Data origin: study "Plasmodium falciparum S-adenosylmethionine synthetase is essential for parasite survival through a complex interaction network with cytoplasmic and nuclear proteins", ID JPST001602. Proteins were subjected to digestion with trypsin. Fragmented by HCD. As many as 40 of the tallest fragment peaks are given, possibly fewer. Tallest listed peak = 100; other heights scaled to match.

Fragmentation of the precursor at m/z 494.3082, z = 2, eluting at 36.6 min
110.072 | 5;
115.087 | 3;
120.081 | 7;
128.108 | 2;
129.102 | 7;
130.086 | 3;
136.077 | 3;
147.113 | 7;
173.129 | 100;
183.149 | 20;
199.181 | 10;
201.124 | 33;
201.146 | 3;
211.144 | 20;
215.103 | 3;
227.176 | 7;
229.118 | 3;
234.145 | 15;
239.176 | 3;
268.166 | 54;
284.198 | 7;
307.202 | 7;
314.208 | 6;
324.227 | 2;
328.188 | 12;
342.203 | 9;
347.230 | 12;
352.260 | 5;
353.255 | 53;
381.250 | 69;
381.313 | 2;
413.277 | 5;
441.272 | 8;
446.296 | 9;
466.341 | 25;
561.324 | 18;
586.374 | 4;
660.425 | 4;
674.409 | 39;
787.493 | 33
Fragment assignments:
147.113,y1
234.145,y2
347.230,y3
446.296,y4
561.324,y5
674.409,y6
787.493,y7
201.124,b2
314.208,b3
129.102,y1-H2O
130.086,y1-NH3
173.129,a2
199.181,LI-CO internal
215.103,DV internal
227.176,LI internal
229.118,LD internal
328.188,LDV internal
342.203,ILD internal
441.272,ILDV internal
Shortlist:
#1 SLILDVLSK [confident]
Molecular formula: C45H82N10O14 | Calculated mass: 986.6012 Da | Error: +0.7 ppm | Share of listed intensity explained: 53% | Backbone bonds with an ion: 7 of 8 | Order taken from the database: S1-L2